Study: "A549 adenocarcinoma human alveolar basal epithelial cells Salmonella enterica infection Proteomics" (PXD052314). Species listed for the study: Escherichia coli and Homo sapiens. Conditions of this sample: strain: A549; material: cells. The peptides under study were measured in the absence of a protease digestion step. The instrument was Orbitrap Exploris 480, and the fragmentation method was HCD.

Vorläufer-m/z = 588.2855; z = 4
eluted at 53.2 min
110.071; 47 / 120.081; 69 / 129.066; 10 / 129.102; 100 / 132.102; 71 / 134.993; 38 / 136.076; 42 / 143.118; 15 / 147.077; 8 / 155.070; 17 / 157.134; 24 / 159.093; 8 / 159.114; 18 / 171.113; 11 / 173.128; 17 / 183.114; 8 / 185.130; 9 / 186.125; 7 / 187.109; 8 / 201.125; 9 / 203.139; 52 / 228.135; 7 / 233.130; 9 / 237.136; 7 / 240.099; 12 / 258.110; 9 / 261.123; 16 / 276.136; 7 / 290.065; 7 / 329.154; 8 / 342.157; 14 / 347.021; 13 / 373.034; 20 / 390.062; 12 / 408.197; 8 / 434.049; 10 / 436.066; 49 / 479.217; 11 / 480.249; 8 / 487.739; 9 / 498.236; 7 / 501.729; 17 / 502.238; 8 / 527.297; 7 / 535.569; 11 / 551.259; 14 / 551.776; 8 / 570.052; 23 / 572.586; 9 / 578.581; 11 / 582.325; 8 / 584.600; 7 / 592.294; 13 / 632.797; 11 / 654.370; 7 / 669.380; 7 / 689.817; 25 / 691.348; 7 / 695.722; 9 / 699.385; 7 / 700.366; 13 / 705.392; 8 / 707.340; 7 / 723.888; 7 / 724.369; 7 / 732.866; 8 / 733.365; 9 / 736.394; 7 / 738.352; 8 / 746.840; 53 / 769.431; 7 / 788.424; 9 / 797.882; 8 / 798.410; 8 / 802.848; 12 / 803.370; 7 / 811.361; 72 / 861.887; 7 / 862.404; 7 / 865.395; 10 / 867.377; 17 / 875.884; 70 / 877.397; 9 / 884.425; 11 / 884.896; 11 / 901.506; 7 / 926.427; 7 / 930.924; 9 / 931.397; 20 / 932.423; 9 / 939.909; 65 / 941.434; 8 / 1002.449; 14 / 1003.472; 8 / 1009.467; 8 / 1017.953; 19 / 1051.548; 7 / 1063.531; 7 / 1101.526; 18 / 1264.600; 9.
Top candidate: GFHHIDSAHVYNNEEQVGLAI
Probability: 99%
Could also be: none close
PTMs: none; Theoretical neutral mass: 2349.1138 Da; Mass error: -0.4 ppm; Share of listed intensity explained: 51%; Cleavages seen: 15 of 20; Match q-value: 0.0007; Protein match: Aldo-keto reductase family 1 member C2 (AKR1C2, P52895); Protein's organism: Homo sapiens
Assignments: immonium H at 110.071; immonium F at 120.081; y1+ at 132.102; immonium Y at 136.076; internal GL-CO at 143.118; internal GL at 171.113; y2-H2O+ at 185.130; y2+ at 203.139; internal QV at 228.135; internal HV at 237.136; internal EQ-H2O at 240.099; internal EQ at 258.110; b3+ at 342.157; b4+ at 479.217; b13+++ at 498.236; b9++ at 501.729; b10++ at 551.259; b5+ at 592.294; b11++ at 632.797; b12++ at 689.817; b13++ at 746.840; b14-NH3++ at 802.848; b14++ at 811.361; b8+ at 865.395; b15-NH3++ at 867.377; b15++ at 875.884; b16-NH3++ at 931.397; b16++ at 939.909; b9+ at 1002.449; b18++ at 1017.953; b10+ at 1101.526; b11+ at 1264.600